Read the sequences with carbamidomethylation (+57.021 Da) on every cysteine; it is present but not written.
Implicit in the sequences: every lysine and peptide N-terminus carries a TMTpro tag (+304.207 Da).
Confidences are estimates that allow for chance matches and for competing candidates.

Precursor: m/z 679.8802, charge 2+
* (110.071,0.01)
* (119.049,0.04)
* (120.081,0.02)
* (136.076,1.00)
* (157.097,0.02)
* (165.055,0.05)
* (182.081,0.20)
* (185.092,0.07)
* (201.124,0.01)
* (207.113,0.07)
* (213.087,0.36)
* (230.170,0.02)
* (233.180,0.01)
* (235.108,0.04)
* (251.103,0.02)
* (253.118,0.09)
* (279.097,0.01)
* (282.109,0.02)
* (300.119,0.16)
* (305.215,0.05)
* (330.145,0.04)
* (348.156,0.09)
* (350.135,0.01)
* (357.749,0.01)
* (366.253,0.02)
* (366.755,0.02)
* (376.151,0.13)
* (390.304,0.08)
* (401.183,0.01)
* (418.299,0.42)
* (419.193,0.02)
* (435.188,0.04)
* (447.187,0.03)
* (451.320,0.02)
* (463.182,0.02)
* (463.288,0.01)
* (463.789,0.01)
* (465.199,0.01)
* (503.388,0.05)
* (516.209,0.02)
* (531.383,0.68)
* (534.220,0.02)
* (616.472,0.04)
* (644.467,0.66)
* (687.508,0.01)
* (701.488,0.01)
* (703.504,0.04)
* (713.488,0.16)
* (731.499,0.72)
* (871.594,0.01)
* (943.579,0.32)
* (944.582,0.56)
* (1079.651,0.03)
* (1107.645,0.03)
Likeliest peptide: LIISPDYAY
Estimated confidence: 0.99
Could also be: n/a
Modifications: only the fixed ones
Theoretical neutral mass: 1357.7454 Da
Precursor error: +0.3 ppm
Bond coverage: 7 of 8
Species: Rattus norvegicus
Precursor neutral mass: 1357.746 Da
Residues the ladder does not order: P5-D6
Assigned peaks:
136.076 immonium Y
731.499 b4
531.383 b2
644.467 b3
418.299 b1
213.087 int. PD
943.579 b6
182.081 y1
713.488 b4-H2O
300.119 int. SPD
376.151 int. PDY
253.118 y2
390.304 a1
185.092 int. SP
503.388 a2
305.215 tag ion
703.504 a4
616.472 a3
235.108 y2-H2O
447.187 int. PDYA
251.103 int. DY-CO
463.182 int. SPDY
157.097 int. SP-CO
282.109 int. SPD-H2O
201.124 int. IS
279.097 int. DY
350.135 int. DYA

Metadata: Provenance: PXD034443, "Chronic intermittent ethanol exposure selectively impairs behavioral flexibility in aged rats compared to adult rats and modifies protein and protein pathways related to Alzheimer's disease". Sample species: Rattus norvegicus. Experimental condition: material: hippocampus; time: young adult (8 weeks old at start); tmt mix: ethanol gavage and water gavage rats; fraction: 7. Proteins were cut into peptides with trypsin. Spectrometer: Q Exactive HF.